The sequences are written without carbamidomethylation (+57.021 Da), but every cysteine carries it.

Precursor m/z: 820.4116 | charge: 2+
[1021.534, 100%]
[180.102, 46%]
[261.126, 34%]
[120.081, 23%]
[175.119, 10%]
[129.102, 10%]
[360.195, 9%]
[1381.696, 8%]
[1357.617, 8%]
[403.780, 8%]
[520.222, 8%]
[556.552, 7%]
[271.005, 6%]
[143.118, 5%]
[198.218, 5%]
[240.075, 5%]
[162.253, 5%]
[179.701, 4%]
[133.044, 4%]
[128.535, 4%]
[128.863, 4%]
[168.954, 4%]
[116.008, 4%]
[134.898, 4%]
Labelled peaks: y1 at 175.119, y9 at 1021.534, b2 at 261.126, b3 at 360.195, b4 at 520.222, imm(C(cam)) at 133.044
Matches:
* IM[Oxidation]VCVPYGLTSVER, strong, 90%
Calculated mass: 1638.8110 Da
Intensity explained: 51%
Bonds covered: 5 of 13
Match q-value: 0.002
Residues whose order the peaks leave open: I1-M2, P6-E13

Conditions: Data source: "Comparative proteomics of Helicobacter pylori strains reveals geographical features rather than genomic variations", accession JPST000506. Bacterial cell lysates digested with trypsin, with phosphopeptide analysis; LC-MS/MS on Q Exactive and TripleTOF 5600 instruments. Sample conditions: organism: Helicobacter pylori. The peptides result from digestion with trypsin.